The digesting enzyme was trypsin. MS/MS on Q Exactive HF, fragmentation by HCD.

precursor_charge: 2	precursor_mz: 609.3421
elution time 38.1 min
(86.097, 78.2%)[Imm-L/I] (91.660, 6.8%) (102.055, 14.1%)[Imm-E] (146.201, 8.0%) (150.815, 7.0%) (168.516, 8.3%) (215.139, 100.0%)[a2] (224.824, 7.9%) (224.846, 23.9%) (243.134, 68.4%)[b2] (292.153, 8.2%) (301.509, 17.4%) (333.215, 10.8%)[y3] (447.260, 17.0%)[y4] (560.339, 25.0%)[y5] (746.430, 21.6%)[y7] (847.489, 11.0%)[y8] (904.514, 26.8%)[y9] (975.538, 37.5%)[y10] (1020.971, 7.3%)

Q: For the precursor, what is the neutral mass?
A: 1216.670 Da, i.e. (m/z − 1.00728) × 2.

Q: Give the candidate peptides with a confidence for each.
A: LEAGTSVLNSVK
Confidence: 99%
Could also be: none